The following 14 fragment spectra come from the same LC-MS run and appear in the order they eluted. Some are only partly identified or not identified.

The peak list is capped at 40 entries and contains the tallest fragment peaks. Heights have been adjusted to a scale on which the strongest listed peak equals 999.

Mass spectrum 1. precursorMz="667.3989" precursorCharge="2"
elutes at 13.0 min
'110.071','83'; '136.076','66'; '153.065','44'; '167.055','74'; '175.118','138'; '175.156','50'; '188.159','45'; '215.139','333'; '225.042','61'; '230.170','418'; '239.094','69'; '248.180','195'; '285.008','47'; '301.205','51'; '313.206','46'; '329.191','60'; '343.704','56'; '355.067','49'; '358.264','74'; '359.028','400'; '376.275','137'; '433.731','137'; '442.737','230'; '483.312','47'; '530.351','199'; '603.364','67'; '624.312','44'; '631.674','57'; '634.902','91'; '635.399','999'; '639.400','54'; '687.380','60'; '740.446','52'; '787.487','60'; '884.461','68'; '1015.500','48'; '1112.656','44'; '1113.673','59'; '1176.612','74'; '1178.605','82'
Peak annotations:
- y(1), 376.275
- y(3), 530.351
- y(6), 787.487
- y(1)-H2O, 358.264
- b(3)-CH4SO, 483.312
- b(5)-CH4SO, 639.400
- b(6)-CH4SO, 740.446
- precursor-CH4SO(2+), 635.399
- intact tag, 230.170
Top hit: (+229.16)-M(+15.99)VAGVTPGK(+229.16) (prob. 0.50)

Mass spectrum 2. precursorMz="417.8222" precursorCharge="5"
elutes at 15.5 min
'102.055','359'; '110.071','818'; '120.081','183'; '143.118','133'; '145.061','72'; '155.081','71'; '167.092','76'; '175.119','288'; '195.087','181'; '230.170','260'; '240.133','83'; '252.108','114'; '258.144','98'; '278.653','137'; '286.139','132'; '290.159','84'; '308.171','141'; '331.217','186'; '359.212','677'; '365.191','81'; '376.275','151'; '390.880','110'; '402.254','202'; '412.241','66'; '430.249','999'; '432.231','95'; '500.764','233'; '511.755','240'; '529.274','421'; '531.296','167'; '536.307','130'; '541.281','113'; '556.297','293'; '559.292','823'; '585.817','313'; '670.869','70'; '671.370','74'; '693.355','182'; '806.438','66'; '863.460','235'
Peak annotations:
- y(1), 175.119
- y(4), 556.297
- y(4)(2+), 278.653
- y(5), 693.355
- y(6), 806.438
- y(7), 863.460
- y(7)(2+), 432.231
- y(8)(2+), 500.764
- y(9)(2+), 529.274
- y(10)(2+), 585.817
- y(10)(3+), 390.880
- y(12)(2+), 670.869
- b(1), 359.212
- b(2), 430.249
- b(3), 559.292
- b(2)-H2O, 412.241
- b(3)-H2O, 541.281
- a(1), 331.217
- a(2), 402.254
- a(3), 531.296
- internal GH-CO, 167.092
- internal GH, 195.087
- internal GHG, 252.108
- internal N(+0.98)GI, 286.139
- internal LGH, 308.171
- internal LGHG, 365.191
- immonium E, 102.055
- immonium H, 110.071
- immonium F, 120.081
- intact tag, 230.170
- y(12)(2+) iso1, 671.370
Top hit: (+229.16)-EAEAN(+0.98)GILGHGLHHPFR (prob. 0.90)

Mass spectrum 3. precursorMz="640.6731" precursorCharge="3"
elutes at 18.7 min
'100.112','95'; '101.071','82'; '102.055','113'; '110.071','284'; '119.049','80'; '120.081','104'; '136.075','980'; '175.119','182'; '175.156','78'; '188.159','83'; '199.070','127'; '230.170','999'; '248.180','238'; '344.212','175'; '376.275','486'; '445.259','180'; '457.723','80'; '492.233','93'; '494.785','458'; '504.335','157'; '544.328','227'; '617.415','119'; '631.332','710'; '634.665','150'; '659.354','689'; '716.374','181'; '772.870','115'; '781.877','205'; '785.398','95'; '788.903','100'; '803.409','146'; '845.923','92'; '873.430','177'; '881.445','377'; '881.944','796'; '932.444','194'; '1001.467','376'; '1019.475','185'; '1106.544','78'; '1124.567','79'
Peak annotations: no assignments
Top hit: none found

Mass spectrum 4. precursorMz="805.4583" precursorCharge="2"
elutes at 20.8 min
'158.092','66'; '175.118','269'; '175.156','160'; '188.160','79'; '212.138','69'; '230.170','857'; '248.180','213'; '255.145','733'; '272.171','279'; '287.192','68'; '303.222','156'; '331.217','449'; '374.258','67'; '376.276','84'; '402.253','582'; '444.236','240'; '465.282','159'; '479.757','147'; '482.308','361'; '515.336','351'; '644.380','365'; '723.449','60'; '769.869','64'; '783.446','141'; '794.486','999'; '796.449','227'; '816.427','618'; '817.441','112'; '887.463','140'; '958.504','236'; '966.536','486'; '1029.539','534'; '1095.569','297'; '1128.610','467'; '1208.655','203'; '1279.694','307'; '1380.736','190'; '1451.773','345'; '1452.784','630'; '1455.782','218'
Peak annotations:
- y(1), 175.118
- y(2), 272.171
- y(4), 482.308
- y(7), 723.449
- y(8), 794.486
- y(10), 966.536
- y(11), 1095.569
- y(12), 1208.655
- y(13), 1279.694
- b(1), 331.217
- b(2), 402.253
- b(3), 515.336
- b(4), 644.380
- b(6), 816.427
- b(7), 887.463
- b(8), 958.504
- b(9), 1029.539
- b(10), 1128.610
- y(1)-NH3, 158.092
- y(2)-NH3, 255.145
- y(4)-NH3, 465.282
- a(1), 303.222
- a(2), 374.258
- precursor-H2O(2+), 796.449
- intact tag, 230.170
Top hit: (+229.16)-TALEGDAAAVPLPR (prob. 0.99)

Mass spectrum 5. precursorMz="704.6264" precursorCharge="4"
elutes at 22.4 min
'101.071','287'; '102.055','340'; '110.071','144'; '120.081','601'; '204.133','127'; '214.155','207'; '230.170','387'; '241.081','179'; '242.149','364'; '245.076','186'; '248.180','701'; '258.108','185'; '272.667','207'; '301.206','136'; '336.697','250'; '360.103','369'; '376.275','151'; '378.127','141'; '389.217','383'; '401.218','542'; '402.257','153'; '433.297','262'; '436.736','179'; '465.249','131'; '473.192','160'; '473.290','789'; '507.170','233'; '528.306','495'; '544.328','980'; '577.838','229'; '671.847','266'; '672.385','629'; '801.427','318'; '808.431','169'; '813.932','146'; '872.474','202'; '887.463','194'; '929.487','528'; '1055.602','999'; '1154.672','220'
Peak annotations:
- y(1), 376.275
- y(7), 1055.602
- y(7)(2+), 528.306
- y(8), 1154.672
- y(8)(2+), 577.838
- y(12)(2+), 813.932
- y(13)(2+), 887.463
- b(2), 402.257
- b(3), 473.290
- b(4), 544.328
- b(5), 672.385
- b(6), 801.427
- b(7), 872.474
- b(8), 929.487
- internal AGL, 242.149
- internal DE, 245.076
- internal QE, 258.108
- internal DDE, 360.103
- internal FDD, 378.127
- internal AGLF, 389.217
- internal FDDE, 507.170
- immonium Q, 101.071
- immonium E, 102.055
- immonium H, 110.071
- immonium F, 120.081
- intact tag, 230.170
Top hit: (+229.16)-TAAAQEAGLFDDEIVPVSTTH(+57.02)K(+229.16) (prob. 0.70)

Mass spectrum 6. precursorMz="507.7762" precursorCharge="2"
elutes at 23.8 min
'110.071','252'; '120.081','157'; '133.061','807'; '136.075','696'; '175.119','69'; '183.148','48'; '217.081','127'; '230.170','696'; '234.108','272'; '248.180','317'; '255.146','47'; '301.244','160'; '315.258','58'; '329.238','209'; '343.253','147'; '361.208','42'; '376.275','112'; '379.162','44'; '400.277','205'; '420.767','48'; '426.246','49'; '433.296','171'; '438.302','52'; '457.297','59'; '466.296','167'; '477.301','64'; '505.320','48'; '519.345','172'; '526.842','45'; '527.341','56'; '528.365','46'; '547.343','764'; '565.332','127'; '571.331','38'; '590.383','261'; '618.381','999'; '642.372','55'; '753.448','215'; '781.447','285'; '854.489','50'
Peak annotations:
- y(1), 133.061
- y(2), 234.108
- b(1), 343.253
- b(2), 400.277
- b(3), 547.343
- b(4), 618.381
- b(5), 781.447
- y(2)-NH3, 217.081
- y(3)-H2O, 379.162
- a(1), 315.258
- a(3), 519.345
- a(4), 590.383
- a(5), 753.448
- immonium F, 120.081
- immonium Y, 136.075
- intact tag, 230.170
Top hit: (+229.16)-LGFAYTN (prob. 0.99)

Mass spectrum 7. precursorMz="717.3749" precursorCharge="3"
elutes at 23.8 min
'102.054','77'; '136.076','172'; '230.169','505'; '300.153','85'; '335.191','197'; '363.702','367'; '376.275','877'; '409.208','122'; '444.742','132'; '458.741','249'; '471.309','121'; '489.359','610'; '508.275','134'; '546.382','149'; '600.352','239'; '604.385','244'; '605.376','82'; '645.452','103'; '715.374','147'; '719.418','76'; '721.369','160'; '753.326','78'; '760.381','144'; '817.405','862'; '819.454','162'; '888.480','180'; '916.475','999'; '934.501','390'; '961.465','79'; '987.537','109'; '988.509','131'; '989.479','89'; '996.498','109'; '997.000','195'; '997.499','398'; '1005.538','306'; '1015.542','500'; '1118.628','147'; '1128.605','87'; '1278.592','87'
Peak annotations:
- y(1), 376.275
- y(2), 489.359
- y(3), 546.382
- y(4), 645.452
- immonium E, 102.054
- immonium Y, 136.076
- intact tag, 230.169
Top hit: (+229.16)-FANAENSEVYEVGIK(+229.16) + a sodium ion in place of a proton (+21.982 Da) (site open) (prob. 0.40)

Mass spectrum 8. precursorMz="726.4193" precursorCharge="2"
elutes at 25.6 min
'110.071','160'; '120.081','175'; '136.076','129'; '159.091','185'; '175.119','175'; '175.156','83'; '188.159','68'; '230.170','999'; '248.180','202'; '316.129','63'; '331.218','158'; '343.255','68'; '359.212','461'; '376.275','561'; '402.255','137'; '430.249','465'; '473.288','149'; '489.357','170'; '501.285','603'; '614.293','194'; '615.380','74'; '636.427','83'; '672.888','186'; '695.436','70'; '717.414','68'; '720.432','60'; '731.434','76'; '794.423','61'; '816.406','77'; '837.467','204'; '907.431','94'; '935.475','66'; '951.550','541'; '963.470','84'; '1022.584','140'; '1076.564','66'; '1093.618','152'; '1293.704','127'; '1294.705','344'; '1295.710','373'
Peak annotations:
- y(1), 376.275
- y(2), 489.357
- y(3), 636.427
- y(5), 951.550
- y(6), 1022.584
- y(7), 1093.618
- b(1), 359.212
- b(2), 430.249
- b(3), 501.285
- b(5), 816.406
- b(6), 963.470
- b(7), 1076.564
- y(4)-NH3, 837.467
- a(1), 331.218
- a(2), 402.255
- a(3), 473.288
- a(6), 935.475
- precursor-H2O(2+), 717.414
- internal PW(+31.99), 316.129
- immonium F, 120.081
- immonium W, 159.091
- intact tag, 230.170
Top hit: (+229.16)-EAAPW(+31.99)FLK(+229.16) (prob. 0.90)

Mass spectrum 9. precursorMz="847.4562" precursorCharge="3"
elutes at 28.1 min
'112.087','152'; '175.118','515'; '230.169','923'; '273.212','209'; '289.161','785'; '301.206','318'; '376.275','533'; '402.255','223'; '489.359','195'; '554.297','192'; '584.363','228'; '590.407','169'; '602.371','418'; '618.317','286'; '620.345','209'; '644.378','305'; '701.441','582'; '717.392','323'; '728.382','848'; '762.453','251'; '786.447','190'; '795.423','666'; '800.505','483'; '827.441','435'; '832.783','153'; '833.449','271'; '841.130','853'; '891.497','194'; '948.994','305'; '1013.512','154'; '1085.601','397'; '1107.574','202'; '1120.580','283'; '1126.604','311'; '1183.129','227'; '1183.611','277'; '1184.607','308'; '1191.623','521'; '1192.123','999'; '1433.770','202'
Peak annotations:
- y(1), 175.118
- y(3), 289.161
- y(6), 618.317
- y(11), 1433.770
- y(11)(2+), 717.392
- y(16)(2+), 948.994
- y(17)(2+), 1013.512
- y(19)(2+), 1120.580
- b(1), 301.206
- b(2), 402.255
- b(4), 644.378
- b(6), 786.447
- b(9), 1107.574
- b(17)(2+), 1126.604
- b(19)(2+), 1183.611
- a(1), 273.212
- immonium R-NH3, 112.087
- intact tag, 230.169
Top hit: (+229.16)-ATLEAALADSELK(+229.16)ESLEGGR, carrying a sodium ion in place of a proton (+21.982 Da) at an undetermined site (prob. 0.40)

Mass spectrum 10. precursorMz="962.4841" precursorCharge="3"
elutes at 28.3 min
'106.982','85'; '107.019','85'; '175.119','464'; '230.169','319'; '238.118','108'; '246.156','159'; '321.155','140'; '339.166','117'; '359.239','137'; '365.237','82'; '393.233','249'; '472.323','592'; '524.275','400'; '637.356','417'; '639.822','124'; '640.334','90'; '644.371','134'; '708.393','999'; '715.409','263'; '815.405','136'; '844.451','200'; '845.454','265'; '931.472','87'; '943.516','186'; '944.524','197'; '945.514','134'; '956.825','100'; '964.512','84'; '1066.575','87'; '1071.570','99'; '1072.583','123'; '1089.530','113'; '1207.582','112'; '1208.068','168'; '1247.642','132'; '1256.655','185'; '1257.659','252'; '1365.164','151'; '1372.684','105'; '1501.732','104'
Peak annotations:
- y(1), 175.119
- y(2), 246.156
- y(3), 359.239
- y(4), 472.323
- y(6), 644.371
- y(7), 715.409
- y(8), 844.451
- y(9), 943.516
- y(10), 1071.570
- y(12), 1256.655
- y(21)(2+), 1089.530
- b(1), 393.233
- b(2), 524.275
- b(3), 637.356
- b(4), 708.393
- a(1), 365.237
- intact tag, 230.169
- y(9) iso1, 944.524
- y(10) iso1, 1072.583
- y(12) iso1, 1257.659
Top hit: (+229.16)-YMLAPGTTLSVEDGQQVEAGDILAR plus a sodium ion in place of a proton (+21.982 Da), site not determined (prob. 0.90)

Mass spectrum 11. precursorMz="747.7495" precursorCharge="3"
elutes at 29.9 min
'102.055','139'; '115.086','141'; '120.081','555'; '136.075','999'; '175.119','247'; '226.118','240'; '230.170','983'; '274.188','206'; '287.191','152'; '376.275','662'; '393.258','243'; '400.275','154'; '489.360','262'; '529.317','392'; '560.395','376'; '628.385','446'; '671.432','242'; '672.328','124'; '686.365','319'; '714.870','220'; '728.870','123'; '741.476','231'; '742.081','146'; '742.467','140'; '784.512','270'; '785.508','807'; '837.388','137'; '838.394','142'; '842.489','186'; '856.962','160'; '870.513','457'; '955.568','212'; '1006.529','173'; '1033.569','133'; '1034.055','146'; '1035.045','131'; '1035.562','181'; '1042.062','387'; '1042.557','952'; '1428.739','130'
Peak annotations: no assignments
Top hit: no reliable match

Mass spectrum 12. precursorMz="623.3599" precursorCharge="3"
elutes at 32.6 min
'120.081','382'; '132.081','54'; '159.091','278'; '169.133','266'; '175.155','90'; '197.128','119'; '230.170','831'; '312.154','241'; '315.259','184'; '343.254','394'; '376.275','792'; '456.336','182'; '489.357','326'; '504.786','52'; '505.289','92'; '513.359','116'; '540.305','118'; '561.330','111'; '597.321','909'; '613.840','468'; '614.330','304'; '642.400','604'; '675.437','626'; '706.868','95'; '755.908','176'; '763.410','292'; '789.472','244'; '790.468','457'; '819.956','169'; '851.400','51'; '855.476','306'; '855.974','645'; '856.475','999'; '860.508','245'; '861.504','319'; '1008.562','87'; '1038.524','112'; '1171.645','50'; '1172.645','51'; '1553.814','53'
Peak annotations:
- y(1), 376.275
- y(2), 489.357
- y(3), 675.437
- y(6), 1008.562
- y(6)(2+), 504.786
- y(7)(2+), 540.305
- y(8)(2+), 613.840
- y(10)(2+), 706.868
- y(11)(2+), 763.410
- b(1), 343.254
- b(2), 456.336
- b(3), 513.359
- b(4), 642.400
- b(5), 789.472
- b(6), 860.508
- a(1), 315.259
- internal PV-CO, 169.133
- internal PV, 197.128
- immonium F, 120.081
- immonium W, 159.091
- intact tag, 230.170
Top hit: (+229.16)-IIGEFAPVDWIK(+229.16) and a sodium ion in place of a proton (+21.982 Da), position not fixed by the fragments (prob. 0.90)

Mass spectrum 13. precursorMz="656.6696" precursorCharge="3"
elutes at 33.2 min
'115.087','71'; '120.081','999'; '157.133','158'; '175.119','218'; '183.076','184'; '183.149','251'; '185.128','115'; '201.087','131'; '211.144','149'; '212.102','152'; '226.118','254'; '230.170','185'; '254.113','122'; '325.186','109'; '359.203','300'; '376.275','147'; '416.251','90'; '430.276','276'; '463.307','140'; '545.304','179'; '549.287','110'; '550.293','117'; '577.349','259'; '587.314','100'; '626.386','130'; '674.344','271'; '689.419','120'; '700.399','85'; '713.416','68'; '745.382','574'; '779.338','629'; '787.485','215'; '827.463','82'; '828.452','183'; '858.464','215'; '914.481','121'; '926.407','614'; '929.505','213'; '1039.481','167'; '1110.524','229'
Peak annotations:
- y(1), 175.119
- y(4), 430.276
- y(5), 545.304
- y(6), 674.344
- y(7), 745.382
- y(8), 858.464
- y(9), 929.505
- b(2), 549.287
- b(4), 779.338
- b(5), 926.407
- b(6), 1039.481
- b(7), 1110.524
- internal LA-CO, 157.133
- internal AE-H2O, 183.076
- internal LA, 185.128
- internal AE, 201.087
- immonium F, 120.081
- intact tag, 230.170
Top hit: (+229.16)-TW(+31.99)DDFLAIAEDAIAR (prob. 0.90)

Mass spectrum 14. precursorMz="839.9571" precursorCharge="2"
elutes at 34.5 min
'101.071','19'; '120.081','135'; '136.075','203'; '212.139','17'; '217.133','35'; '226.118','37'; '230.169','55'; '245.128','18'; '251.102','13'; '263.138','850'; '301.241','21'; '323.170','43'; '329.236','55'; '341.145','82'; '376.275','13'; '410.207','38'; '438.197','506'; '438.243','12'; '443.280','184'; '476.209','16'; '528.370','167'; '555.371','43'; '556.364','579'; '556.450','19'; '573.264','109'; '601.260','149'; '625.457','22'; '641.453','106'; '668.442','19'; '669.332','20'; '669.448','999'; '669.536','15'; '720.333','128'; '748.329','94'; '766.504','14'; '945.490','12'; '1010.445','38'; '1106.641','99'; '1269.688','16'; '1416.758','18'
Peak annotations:
- y(2), 263.138
- y(3), 410.207
- y(4), 573.264
- y(8), 1010.445
- b(1), 329.236
- b(2), 443.280
- b(3), 556.364
- b(4), 669.448
- b(5), 766.504
- b(8), 1106.641
- b(9), 1269.688
- b(10), 1416.758
- y(2)-H2O, 245.128
- a(1), 301.241
- a(3), 528.370
- a(4), 641.453
- internal PQ, 226.118
- internal PPQ, 323.170
- internal PQD, 341.145
- internal PPQD, 438.197
- internal PPQDY, 601.260
- internal PPQDYF, 748.329
- immonium Q, 101.071
- immonium F, 120.081
- immonium Y, 136.075
- intact tag, 230.169
Top hit: (+229.16)-VNIIPPQDYFPF (prob. 0.99)

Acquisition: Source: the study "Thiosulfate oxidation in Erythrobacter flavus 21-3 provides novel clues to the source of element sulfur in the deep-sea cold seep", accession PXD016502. The sample under study is from Qipengyuania flava. The study asks how the cold-seep bacterium Erythrobacter flavus 21-3, which lacks the Sox complex, oxidises thiosulfate and makes zero-valent sulfur. TMT proteomics compared cells grown in 2216E medium with or without 40 mM thiosulfate, harvested at 18 h and 36 h, in three biological replicates. Candidate genes were then tested with knockout mutants. The sample: strain: 21-3; genome: CP032228; material: cells; genotype: wild type; medium: 2216E marine broth in artificial seawater. Digest: trypsin. MS2 spectra: HCD, acquired on Q Exactive Plus.